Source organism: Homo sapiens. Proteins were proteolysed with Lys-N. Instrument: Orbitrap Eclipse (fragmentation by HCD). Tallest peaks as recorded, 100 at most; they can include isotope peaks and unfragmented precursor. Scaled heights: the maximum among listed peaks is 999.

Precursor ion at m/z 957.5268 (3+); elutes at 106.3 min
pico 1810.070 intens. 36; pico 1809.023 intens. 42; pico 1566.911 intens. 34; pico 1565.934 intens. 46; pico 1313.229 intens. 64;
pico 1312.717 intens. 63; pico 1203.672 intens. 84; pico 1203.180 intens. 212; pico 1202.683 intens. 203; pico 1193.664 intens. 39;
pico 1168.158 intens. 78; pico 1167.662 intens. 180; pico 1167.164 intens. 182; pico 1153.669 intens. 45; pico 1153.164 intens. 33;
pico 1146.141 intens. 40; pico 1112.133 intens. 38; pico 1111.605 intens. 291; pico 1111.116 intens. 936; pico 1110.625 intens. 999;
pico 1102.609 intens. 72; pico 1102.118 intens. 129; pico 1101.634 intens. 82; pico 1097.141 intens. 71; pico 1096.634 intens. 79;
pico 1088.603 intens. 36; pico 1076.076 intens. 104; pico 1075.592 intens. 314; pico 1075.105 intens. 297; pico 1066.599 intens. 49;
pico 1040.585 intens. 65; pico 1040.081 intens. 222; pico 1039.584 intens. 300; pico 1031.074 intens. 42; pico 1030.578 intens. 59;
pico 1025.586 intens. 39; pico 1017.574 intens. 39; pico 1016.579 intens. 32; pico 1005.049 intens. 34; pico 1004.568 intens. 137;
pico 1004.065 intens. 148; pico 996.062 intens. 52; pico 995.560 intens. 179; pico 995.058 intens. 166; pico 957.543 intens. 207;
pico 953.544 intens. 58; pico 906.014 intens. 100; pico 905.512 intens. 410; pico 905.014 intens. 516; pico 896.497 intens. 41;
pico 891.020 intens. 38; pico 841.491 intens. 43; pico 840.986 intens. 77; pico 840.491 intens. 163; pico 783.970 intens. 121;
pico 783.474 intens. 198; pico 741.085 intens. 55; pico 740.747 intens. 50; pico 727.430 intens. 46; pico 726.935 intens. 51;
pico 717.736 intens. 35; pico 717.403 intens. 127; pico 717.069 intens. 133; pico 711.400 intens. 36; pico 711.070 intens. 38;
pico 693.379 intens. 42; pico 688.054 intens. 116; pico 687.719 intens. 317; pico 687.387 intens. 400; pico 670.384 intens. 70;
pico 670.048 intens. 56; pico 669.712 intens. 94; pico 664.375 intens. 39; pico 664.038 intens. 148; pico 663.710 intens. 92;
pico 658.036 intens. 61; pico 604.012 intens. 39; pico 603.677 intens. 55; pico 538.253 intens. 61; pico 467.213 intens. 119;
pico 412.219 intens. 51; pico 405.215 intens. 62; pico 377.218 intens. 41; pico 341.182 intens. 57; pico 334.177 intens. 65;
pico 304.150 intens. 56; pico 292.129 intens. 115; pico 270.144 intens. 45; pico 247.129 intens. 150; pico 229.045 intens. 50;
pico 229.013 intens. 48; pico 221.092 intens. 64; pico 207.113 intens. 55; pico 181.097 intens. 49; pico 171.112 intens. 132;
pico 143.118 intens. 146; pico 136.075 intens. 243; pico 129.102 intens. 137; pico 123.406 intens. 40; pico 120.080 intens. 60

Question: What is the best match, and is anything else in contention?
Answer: KDAGTITGLNVLRIINEPTAAAIAYGLD
Estimated probability: 0.99

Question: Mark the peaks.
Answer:
ion	m/z
y2	247.13
y3	304.15
y4	467.21
y5	538.25
b14^2	726.94
b15	1565.93
b15^2	783.47
b16^2	840.49
b17	1809.02
b17^2	905.01
b18^2	953.54
b19^2	1004.07
b20^2	1039.58
b21^2	1075.11
b22^2	1110.63
b23^2	1167.16
b24^2	1202.68
b26^2	1312.72
b17-NH3^2	896.50
b19-H2O^2	995.06
b20-H2O^2	1030.58
b21-NH3^2	1066.60
b22-NH3^2	1102.12
b24-H2O^2	1193.66
int. GL-CO	143.12
int. GL	171.11
int. YG	221.09
int. PTA	270.14
int. AYG	292.13
int. YGL	334.18
int. PTAA	341.18
int. IAYG	405.22
int. PTAAA	412.22
Y immonium	136.08
b14^2 iso1	727.43
b15^2 iso1	783.97
b16^2 iso1	840.99
b16^2 iso2	841.49
b17^2 iso1	905.51
b17^2 iso2	906.01
b19-H2O^2 iso1	995.56
b19-H2O^2 iso2	996.06
b19^2 iso1	1004.57
b20-H2O^2 iso1	1031.07
b20^2 iso1	1040.08
b20^2 iso2	1040.59
b23^2 iso1	1167.66
b23^2 iso2	1168.16
b24^2 iso1	1203.18
b24^2 iso2	1203.67
b26^2 iso1	1313.23

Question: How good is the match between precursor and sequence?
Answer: Calculated m/z: 957.5256; error: +1.3 ppm.

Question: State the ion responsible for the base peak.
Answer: The peak at m/z 1110.625 is b22^2: the first 22 residues (KDAGTITGLNVLRIINEPTAAA), charge 2+.

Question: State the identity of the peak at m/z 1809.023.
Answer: Ion: b17. m/z: 1809.023. Corresponds to the first 17 residues (KDAGTITGLNVLRIINE), charge 1+.